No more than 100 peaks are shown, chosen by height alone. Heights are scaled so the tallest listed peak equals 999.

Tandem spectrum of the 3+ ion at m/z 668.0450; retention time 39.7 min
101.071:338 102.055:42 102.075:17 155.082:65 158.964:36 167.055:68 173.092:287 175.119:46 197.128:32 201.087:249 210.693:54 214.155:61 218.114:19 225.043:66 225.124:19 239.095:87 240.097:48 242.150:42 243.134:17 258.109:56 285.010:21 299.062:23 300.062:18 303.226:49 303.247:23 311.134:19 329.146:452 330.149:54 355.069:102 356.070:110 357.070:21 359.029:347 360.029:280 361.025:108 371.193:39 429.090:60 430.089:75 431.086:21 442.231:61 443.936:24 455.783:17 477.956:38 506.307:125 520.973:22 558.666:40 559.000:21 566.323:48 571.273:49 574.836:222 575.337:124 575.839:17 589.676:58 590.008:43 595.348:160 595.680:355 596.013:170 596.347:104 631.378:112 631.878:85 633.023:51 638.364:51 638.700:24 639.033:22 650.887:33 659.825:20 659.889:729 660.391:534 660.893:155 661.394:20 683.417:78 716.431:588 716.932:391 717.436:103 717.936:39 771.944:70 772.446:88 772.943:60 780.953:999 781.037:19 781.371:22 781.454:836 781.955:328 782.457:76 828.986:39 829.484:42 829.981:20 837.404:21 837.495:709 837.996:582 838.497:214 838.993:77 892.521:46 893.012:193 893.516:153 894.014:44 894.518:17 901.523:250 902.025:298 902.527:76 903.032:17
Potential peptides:
  AEQIELGIHTARPGVVVGR (prob. 99%)
Molecular formula: C87H148N28O26; Theoretical neutral mass: 2001.1120 Da; Mass error: +0.6 ppm; Share of listed intensity explained: 79%; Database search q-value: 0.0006; Measured neutral mass: 2001.113 Da; Stretches of unproven order: A1-E2, A11-R12, P13-G18
Ion assignments: 101.071 (imm Q) | 102.055 (imm E) | 102.075 (imm Q 13C) | 155.082 (PG internal) | 173.092 (a2) | 175.119 (y1) | 201.087 (b2) | 214.155 (QI-CO internal) | 225.124 (IE-H2O internal) | 240.097 (EQ-H2O internal) | 242.150 (QI internal) | 243.134 (IE internal) | 258.109 (EQ internal) | 311.134 (b3-H2O) | 329.146 (b3) | 330.149 (b3 13C) | 371.193 (EQI internal) | 442.231 (b4) | 455.783 (y9^2) | 506.307 (y10^2) | 558.666 (y16^3) | 559.000 (y16^3 13C) | 566.323 (y11-NH3^2) | 571.273 (b5) | 574.836 (y11^2) | 575.337 (y11^2 13C) | 575.839 (y11^2 13C2) | 631.378 (y12^2) | 631.878 (y12^2 13C) | 650.887 (y13-H2O^2) | 659.889 (y13^2) | 660.391 (y13^2 13C) | 660.893 (y13^2 13C2) | 661.394 (y13^2 13C3) | 683.417 (y7) | 716.431 (y14^2) | 716.932 (y14^2 13C) | 717.436 (y14^2 13C2) | 717.936 (y14^2 13C3) | 771.944 (y15-H2O^2) | 772.446 (y15-NH3^2) | 772.943 (y15-NH3^2 13C) | 780.953 (y15^2) | 781.454 (y15^2 13C) | 781.955 (y15^2 13C2) | 782.457 (y15^2 13C3) | 828.986 (y16-NH3^2) | 829.484 (y16-NH3^2 13C) | 829.981 (y16-NH3^2 13C2) | 837.495 (y16^2) | 837.996 (y16^2 13C) | 838.497 (y16^2 13C2) | 838.993 (y16^2 13C3) | 892.521 (y17-H2O^2) | 893.012 (y17-NH3^2) | 893.516 (y17-NH3^2 13C) | 894.014 (y17-NH3^2 13C2) | 894.518 (y17-NH3^2 13C3) | 901.523 (y17^2) | 902.025 (y17^2 13C) | 902.527 (y17^2 13C2) | 903.032 (y17^2 13C3)

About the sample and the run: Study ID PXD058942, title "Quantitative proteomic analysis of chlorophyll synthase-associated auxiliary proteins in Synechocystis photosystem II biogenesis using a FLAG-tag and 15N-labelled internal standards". The analysed material came from Synechocystis sp. PCC 6803. The study examines how chlorophyll synthase (ChlG) associates with Ycf39 and the high-light-inducible proteins HliC and HliD during photosystem II biogenesis in Synechocystis. FLAG-tagged ChlG complexes were pulled down from thylakoid membranes and quantified by mass spectrometry against 15N-labelled artificial protein standards. The deposited runs are two replicate pulldowns from the HliC knock-out strain after a shift to high light. Proteolytic enzyme: trypsin. For these measurements the instrument was Q Exactive HF.